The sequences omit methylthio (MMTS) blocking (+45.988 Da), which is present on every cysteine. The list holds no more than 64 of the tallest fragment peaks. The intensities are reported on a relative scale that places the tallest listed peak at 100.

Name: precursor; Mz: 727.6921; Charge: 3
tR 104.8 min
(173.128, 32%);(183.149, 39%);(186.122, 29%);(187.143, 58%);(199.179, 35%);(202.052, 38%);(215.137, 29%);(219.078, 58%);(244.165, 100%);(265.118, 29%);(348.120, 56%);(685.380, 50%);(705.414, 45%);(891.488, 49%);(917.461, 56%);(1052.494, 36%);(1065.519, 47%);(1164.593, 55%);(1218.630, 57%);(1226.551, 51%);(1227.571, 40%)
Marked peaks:
705.414  y7
891.488  y8 +W
1218.630  y11 +PET
219.078  b2 +AM[Oxidation]
348.120  b3 +E
Peptide: AM[Oxidation]ELTEGKSPETWSTLGSIK, 0.90
Explained intensity: 27% | Backbone bonds with an ion: 5 of 19 | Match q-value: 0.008 | Protein match: Assembly chaperone of RPL4 (ACL4, Q03771) | Precursor neutral mass: 2180.054 Da

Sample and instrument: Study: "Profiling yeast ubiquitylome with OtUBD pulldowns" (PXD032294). Sample organism: Saccharomyces cerevisiae. Experimental condition: material: whole cell lysate, affinity pulldown eluate; medium: YPD; time: mid-exponential phase. Cleaved with trypsin. MS/MS acquired on Q Exactive.